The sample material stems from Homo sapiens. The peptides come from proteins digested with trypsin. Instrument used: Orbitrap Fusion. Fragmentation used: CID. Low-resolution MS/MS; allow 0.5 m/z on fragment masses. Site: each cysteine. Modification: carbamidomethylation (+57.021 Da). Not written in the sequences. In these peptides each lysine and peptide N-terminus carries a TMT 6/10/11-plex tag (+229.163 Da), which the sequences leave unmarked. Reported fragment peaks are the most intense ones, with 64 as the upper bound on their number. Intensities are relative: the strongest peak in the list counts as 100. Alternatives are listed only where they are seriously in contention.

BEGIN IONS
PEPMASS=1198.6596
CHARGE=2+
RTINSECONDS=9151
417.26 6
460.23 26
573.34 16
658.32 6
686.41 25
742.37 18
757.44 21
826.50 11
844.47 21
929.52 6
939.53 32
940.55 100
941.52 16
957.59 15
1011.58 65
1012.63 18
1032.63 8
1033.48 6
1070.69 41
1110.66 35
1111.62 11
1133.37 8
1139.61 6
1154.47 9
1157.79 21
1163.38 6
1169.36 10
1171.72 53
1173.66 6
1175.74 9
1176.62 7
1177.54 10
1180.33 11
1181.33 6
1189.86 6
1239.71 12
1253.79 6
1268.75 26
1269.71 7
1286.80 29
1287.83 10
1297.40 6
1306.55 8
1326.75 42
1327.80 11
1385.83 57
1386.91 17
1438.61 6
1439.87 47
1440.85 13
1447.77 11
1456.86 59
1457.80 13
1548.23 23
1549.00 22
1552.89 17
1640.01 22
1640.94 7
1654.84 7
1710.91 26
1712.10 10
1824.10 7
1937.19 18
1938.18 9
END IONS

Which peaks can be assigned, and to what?
417.26  y3
460.23  b2
573.34  b3
658.32  a4
686.41  b4
742.37  y6
757.44  b5
826.50  b6-H2O or y7-NH3
844.47  b6
929.52  a7
939.53  b7-H2O
940.55  y8
941.52  y8 iso1
957.59  b7
1011.58  y9
1012.63  y9 iso1
1070.69  b8
1110.66  y10
1111.62  y10 iso1
1139.61  b9-H2O
1157.79  b9
1189.86  p-H2O 2+
1239.71  y11
1268.75  b10-H2O
1269.71  b10-H2O iso1
1286.80  b10
1287.83  b10 iso1
1326.75  y12
1327.80  y12 iso1
1385.83  b11
1386.91  b11 iso1
1439.87  y13
1440.85  y13 iso1
1456.86  b12
1457.80  b12 iso1
1552.89  y14
1640.01  y15
1640.94  y15 iso1
1654.84  b14
1710.91  y16
1712.10  y16 iso1
1824.10  y17
1937.19  y18
1938.18  y18 iso1

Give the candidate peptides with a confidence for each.
DDLIASILSEVAPTPLDELR
Conf.: very strong, 99%

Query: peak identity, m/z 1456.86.
The m/z 1456.86 peak is b12, meaning the first 12 residues (DDLIASILSEVA), charge 1+.

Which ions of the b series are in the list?
b2, b3, b4, b5, b6, b7, b8, b9, b10, b11, b12 and b14.

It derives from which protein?
1-phosphatidylinositol 4,5-bisphosphate phosphodiesterase beta-3 (PLCB3, Q01970), residues 939 to 958.